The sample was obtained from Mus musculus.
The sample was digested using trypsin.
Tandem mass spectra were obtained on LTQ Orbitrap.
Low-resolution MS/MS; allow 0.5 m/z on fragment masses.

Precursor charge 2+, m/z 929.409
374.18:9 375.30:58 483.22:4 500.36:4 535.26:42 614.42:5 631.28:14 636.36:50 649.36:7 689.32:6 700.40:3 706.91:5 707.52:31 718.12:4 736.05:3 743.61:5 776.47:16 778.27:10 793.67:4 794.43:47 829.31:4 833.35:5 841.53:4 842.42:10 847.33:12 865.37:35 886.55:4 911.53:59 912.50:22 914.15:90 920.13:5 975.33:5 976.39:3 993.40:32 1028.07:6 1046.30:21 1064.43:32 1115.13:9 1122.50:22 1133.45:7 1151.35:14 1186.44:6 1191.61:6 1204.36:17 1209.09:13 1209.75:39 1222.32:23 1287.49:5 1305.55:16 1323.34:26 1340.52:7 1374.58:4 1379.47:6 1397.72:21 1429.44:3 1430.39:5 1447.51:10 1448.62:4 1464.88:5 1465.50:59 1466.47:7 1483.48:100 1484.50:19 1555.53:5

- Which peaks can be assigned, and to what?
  [(375.30, "y3"), (535.26, "y4"), (636.36, "y5"), (707.52, "y6"), (794.43, "y7"), (1122.50, "y10"), (1209.75, "y11"), (1340.52, "y12"), (1397.72, "y13"), (1555.53, "y15"), (778.27, "y15^2+"), (842.42, "y16^2+"), (374.18, "b4"), (649.36, "b7"), (1064.43, "b11"), (1151.35, "b12"), (1222.32, "b13"), (1483.48, "b15"), (689.32, "y6-H2O"), (776.47, "y7-H2O"), (1191.61, "y11-H2O"), (1379.47, "y13-H2O"), (500.36, "b6-H2O"), (631.28, "b7-H2O"), (718.12, "b8-H2O"), (1046.30, "b11-H2O"), (1133.45, "b12-H2O"), (1204.36, "b13-H2O"), (1305.55, "b14-H2O"), (1465.50, "b15-H2O"), (847.33, "b9-H2O or y8-H2O"), (865.37, "y8 or b9"), (993.40, "y9 or b10")]

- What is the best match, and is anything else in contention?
  1) SSQASGMSEQASATC[Carbamidomethyl]PPR[Label:13C(6)], 99%

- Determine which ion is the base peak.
  m/z 1483.48 is b15: the first 15 residues (SSQASGMSEQASATC), charge 1+.

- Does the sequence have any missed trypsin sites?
  None were missed.